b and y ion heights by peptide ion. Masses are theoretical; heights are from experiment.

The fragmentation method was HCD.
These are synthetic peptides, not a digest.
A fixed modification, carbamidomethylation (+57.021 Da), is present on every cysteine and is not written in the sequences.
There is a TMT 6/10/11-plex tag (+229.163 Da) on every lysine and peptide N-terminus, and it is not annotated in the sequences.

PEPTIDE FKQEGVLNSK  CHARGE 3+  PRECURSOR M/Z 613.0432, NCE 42
367.752:130 b_2^2
376.276:500 y_1
377.239:230 b_1
431.781:180 b_3^2
463.308:480 y_2
496.302:519 b_4^2
524.813:999 b_5^2
574.347:250 b_6^2
577.351:639 y_3
630.889:150 b_7^2
687.911:120 b_8^2
690.435:519 y_4
730.945:100 y_9^2
734.497:70 b_2
789.503:90 y_5
846.525:250 y_6
975.567:140 y_7
991.598:170 b_4
1048.619:170 b_5
1103.626:160 y_8
1147.688:110 b_6

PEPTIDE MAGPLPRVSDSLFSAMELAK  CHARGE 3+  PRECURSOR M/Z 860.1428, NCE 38
361.211:256 b_1
376.276:999 y_1
432.248:139 b_2
447.313:616 y_2
476.784:139 b_7^2
489.269:139 b_3
560.397:372 y_3
627.347:999 b_10^2
689.440:453 y_4
699.406:476 b_5
727.405:163 b_12^2
800.940:174 b_13^2
820.480:372 y_5
844.456:418 b_14^2
879.974:476 b_15^2
891.517:151 y_6
978.549:290 y_7
1010.016:256 b_17^2
1066.558:151 b_18^2
1074.090:139 y_18^2
1109.609:232 y_19^2
1325.734:174 y_10

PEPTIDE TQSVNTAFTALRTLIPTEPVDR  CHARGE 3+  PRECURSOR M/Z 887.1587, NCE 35
175.119:999 y_1
331.218:182 b_1
459.276:91 b_2
486.267:636 y_4
546.308:91 b_3
645.377:91 b_4
759.420:91 b_5
760.425:182 b_12^2
813.410:454 y_7
867.491:272 b_14^2
924.033:454 b_15^2
926.494:91 y_8
931.505:182 b_7
1008.050:91 y_18^2
1039.578:91 y_9
1057.584:91 y_19^2
1078.573:182 b_8
1087.605:545 b_18^2
1101.100:182 y_20^2
1140.626:272 y_10
1165.129:182 y_21^2
1243.179:454 b_21^2

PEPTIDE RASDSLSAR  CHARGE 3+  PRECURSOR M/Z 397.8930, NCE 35
175.119:666 y_1
193.639:89 b_1^2
229.158:44 b_2^2
246.156:111 y_2
272.674:44 b_3^2
330.187:999 b_4^2
333.188:533 y_3
373.703:200 b_5^2
430.245:155 b_6^2
446.272:178 y_4
473.761:333 b_7^2
509.280:133 b_8^2
533.304:466 y_5
648.331:67 y_6
735.363:22 y_7
806.400:22 y_8

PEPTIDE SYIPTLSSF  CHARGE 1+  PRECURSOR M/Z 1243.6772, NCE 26
317.202:40 b_1
480.266:210 b_2
593.350:999 b_3
651.335:190 y_6
690.402:20 b_4
764.419:40 y_7
791.450:120 b_5
904.534:220 b_6
991.566:170 b_7
1078.598:120 b_8

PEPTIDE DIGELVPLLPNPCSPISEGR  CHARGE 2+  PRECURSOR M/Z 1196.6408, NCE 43
175.119:60 y_1
232.140:100 y_2
345.197:579 b_1
361.183:20 y_3
448.215:40 y_4
458.281:140 b_2
515.303:200 b_3
644.345:999 b_4
658.352:110 y_6
745.384:50 y_7
757.429:519 b_5
856.498:230 b_6
905.415:20 y_8
953.551:20 b_7
1002.467:110 y_9
1066.635:20 b_8
1116.510:20 y_10
1213.563:150 y_11
1326.647:20 y_12
1439.731:20 y_13
1536.784:130 y_14
1635.852:10 y_15

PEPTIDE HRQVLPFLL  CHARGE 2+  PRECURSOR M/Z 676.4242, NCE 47
132.102:115 y_1
245.186:172 y_2
367.229:574 b_1
375.732:999 b_4^2
432.274:597 b_5^2
480.801:861 b_6^2
523.330:402 b_2
554.335:241 b_7^2
651.389:276 b_3
750.457:402 b_4
863.541:299 b_5

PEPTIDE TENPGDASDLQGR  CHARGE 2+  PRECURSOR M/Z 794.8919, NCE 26
460.260:333 b_2
473.283:999 y_4
574.303:666 b_3
746.379:999 y_7
843.405:999 b_6
1015.480:333 y_10
1116.501:666 b_9